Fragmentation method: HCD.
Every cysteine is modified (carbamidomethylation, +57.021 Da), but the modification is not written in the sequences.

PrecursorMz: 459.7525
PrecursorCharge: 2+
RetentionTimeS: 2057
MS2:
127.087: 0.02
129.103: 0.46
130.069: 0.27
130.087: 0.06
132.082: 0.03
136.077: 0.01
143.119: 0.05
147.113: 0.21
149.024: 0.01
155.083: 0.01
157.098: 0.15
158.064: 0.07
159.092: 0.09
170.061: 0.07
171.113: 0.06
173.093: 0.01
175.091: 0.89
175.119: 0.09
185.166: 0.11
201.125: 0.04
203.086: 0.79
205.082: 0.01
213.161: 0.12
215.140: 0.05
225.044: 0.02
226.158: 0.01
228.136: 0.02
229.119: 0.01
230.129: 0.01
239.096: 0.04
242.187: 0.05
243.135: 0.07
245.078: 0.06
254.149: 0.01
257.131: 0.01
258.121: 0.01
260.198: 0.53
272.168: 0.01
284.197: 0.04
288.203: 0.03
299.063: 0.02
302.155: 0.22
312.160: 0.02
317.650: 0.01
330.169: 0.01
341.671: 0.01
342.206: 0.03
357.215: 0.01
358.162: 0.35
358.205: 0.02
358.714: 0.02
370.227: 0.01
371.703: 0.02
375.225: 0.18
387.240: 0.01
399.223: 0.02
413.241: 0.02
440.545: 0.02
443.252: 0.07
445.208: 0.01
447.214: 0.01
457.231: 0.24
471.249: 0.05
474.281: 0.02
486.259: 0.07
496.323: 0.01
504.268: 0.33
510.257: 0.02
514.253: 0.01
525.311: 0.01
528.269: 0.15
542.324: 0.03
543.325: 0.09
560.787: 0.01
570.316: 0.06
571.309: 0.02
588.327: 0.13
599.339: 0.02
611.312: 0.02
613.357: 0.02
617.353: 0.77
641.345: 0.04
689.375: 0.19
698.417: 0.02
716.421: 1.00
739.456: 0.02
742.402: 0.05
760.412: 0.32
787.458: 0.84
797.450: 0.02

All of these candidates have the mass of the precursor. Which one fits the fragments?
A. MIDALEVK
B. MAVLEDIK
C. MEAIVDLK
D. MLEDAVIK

The peptide is MAVLEDIK (B). Counting the matched b and y ions gives 3 for A, 10 for B, 5 for C and 3 for D.

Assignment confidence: 99%
Ion assignments: y1-H2O+ = 129.103, y1-NH3+ = 130.087, internal-AV-CO = 143.119, y1+ = 147.113, internal-AV = 171.113, a2+ = 175.091, internal-VL-CO = 185.166, internal-DI-CO = 201.125, b2+ = 203.086, internal-VL = 213.161, internal-LE-CO = 215.140, internal-DI = 229.119, y2-H2O+ = 242.187, internal-LE = 243.135, internal-ED = 245.078, y2+ = 260.198, internal-AVL = 284.197, b3+ = 302.155, internal-VLE = 342.206, y3-H2O+ = 357.215, internal-LED = 358.162, y6++ = 358.714, y3+ = 375.225, internal-AVLE = 413.241, internal-VLED = 457.231, internal-LEDI = 471.249, y4-H2O+ = 486.259, y4+ = 504.268, y5-H2O+ = 599.339, y5+ = 617.353, y6-H2O+ = 698.417, y6+ = 716.421, y7+ = 787.458